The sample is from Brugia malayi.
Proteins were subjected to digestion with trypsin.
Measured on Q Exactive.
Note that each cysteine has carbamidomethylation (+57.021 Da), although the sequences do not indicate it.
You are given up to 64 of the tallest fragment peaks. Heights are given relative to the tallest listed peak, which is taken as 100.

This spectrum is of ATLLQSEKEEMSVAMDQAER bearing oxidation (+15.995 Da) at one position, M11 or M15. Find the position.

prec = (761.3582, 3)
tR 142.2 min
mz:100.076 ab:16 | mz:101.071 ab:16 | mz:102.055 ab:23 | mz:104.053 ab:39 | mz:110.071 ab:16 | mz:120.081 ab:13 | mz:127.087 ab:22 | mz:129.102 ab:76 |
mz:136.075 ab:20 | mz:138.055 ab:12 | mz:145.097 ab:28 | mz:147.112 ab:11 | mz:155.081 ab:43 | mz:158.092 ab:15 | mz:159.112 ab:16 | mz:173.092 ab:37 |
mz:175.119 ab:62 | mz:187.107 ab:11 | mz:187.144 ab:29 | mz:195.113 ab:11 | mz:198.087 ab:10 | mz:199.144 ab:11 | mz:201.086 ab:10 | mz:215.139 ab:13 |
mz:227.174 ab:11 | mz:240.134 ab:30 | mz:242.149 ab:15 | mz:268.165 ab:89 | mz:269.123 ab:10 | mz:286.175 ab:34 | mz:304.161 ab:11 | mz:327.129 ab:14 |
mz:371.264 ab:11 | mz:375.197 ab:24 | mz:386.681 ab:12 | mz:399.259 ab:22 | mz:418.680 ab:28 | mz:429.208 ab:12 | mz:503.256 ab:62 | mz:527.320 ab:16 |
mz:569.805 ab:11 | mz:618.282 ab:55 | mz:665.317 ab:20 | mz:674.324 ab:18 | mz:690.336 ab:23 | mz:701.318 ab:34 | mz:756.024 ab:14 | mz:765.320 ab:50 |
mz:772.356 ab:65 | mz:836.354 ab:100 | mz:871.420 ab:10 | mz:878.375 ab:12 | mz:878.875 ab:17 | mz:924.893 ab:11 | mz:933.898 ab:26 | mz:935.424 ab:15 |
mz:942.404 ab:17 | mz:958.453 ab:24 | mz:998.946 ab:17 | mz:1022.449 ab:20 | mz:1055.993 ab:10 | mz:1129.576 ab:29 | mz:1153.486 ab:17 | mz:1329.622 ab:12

There is a fit between y7^2+ at 418.680, y6 at 765.320 and y7 at 836.354 and M15, and none between y7^2+ at 418.680, y6 at 765.320 and y7 at 836.354 and M11. The modification lies on M15, hence ATLLQSEKEEMSVAM[+15.9949]DQAER.

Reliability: 0.99
Peak identities: 101.071 = imm Q | 102.055 = imm E | 104.053 = imm M | 145.097 = a2 | 155.081 = b2-H2O | 158.092 = y1-NH3 | 159.112 = int. SV-CO | 173.092 = b2 | 175.119 = y1 | 187.107 = int. SV | 187.144 = int. TL-CO | 201.086 = int. AE | 215.139 = int. TL | 227.174 = int. LL | 242.149 = int. LQ | 268.165 = b3-H2O | 286.175 = b3 | 304.161 = y2 | 371.264 = a4 | 375.197 = y3 | 386.681 = y7-CH4SO^2+ | 399.259 = b4 | 418.680 = y7^2+ | 503.256 = y4 | 527.320 = b5 | 618.282 = y5 | 665.317 = b12-H2O^2+ | 674.324 = b12^2+ | 701.318 = y6-CH4SO | 765.320 = y6 | 772.356 = y7-CH4SO | 836.354 = y7 | 871.420 = y8-CH4SO | 878.375 = y15^2+ | 878.875 = y15^2+ isotope | 933.898 = y16-NH3^2+ | 935.424 = y8 | 942.404 = y16^2+ | 958.453 = y9-CH4SO | 998.946 = y17^2+ | 1022.449 = y9 | 1129.576 = b10 | 1153.486 = y10 | 1329.622 = b12-H2O